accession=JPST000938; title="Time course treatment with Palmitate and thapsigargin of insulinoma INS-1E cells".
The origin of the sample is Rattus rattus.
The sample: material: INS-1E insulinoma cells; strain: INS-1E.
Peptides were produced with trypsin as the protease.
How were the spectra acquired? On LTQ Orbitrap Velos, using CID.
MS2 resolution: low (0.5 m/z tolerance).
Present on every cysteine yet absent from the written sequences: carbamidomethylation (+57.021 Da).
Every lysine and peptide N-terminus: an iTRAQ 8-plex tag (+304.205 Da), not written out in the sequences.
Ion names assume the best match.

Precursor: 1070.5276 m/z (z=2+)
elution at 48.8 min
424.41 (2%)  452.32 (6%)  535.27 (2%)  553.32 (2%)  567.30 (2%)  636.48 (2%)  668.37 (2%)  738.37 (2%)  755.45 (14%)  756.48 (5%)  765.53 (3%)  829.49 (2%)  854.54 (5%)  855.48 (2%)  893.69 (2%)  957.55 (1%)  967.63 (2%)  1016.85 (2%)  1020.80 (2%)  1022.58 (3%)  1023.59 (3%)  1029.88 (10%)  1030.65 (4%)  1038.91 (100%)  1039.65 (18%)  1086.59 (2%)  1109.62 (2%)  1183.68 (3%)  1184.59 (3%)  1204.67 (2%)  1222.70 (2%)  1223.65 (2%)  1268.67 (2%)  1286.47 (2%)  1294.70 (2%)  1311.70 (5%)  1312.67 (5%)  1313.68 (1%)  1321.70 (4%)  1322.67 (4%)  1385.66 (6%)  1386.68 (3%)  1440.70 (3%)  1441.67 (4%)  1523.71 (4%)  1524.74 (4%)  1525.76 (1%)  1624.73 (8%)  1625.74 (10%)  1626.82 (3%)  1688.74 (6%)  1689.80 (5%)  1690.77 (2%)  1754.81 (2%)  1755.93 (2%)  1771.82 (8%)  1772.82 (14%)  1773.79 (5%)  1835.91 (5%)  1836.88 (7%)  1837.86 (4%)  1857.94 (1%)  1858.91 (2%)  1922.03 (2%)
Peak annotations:
567.30	y4+
668.37	y5+ +T
755.45	y6+ +S
854.54	y7+ +V
967.63	y8+ +L
1183.68	y10+ +ES
1311.70	y11+ +Q
1440.70	y12+ +E
1688.74	y14+ +TM(ox)
452.32	b1+ +F
829.49	b4+ +TM(ox)E
957.55	b5+ +Q
1086.59	b6+ +E
1286.47	b8+ +SL
1385.66	b9+ +V
1268.67	b8-H2O+
756.48	y6+ 13C
855.48	y7+ 13C
1386.68	b9+ 13C
1689.80	y14+ 13C
Match: FTM(ox)EQESLVSTYTQR - high
Modified residues: oxidation on M3; Calculated mass: 2139.0461 Da; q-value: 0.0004; Protein: A-kinase anchor protein SPHKAP (Sphkap, P0C6C0); Measured neutral mass: 2139.041 Da